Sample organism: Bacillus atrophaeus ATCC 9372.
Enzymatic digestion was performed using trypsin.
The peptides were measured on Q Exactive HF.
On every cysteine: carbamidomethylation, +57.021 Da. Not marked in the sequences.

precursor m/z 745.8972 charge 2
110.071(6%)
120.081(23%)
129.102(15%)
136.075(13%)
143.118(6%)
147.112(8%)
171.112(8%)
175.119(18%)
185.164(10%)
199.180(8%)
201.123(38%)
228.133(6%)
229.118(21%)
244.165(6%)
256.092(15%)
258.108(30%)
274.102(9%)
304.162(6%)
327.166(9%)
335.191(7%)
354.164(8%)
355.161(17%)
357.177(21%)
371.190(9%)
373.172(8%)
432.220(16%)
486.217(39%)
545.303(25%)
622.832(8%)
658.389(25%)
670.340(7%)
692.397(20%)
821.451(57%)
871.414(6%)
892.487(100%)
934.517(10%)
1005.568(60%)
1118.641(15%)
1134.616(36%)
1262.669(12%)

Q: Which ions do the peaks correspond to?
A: 136.08 = imm(Y), 175.12 = y1+, 201.12 = a2+, 229.12 = b2+, 258.11 = internal-QE, 304.16 = y2+, 357.18 = b3+, 371.19 = internal-LQE, 432.22 = y3+, 486.22 = b4+, 545.30 = y4+, 622.83 = y10-H2O++, 658.39 = y5+, 670.34 = b6+, 821.45 = y6+, 892.49 = y7+, 1005.57 = y8+, 1134.62 = y9+, 1262.67 = y10+

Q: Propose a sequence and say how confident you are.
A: DLQEIAYILQER [99%]

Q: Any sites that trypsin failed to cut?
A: No, none.

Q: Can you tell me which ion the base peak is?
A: m/z 892.487 is labelled y7+, which refers to the last 7 residues (AYILQER), charge 1+.

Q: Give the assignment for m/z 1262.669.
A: At m/z 1262.669 the ion is y10+, which denotes the last 10 residues (QEIAYILQER), charge 1+.